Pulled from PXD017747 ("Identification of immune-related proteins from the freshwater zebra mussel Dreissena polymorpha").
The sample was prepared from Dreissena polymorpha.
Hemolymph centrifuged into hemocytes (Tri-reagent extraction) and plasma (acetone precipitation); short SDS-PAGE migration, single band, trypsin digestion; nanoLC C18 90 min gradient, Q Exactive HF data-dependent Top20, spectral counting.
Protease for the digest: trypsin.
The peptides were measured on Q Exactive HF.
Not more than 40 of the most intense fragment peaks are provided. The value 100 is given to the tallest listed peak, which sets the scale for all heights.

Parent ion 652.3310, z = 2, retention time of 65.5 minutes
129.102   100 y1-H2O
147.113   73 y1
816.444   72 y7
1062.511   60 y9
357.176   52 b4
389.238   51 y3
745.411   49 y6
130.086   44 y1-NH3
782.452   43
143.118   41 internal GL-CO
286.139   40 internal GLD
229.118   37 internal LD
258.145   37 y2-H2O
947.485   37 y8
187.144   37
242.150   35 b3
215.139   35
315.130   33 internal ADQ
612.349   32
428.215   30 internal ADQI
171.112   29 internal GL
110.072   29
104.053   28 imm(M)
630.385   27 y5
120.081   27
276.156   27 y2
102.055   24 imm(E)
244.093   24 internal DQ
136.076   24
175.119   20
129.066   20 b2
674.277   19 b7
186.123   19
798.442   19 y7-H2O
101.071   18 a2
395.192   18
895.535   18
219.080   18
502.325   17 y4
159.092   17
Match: AGLDMADQIIEK (99%)
Modified residues: none | Formula: C55H94N14O20S | Error: -1.2 ppm | Observed mass: 1302.647 Da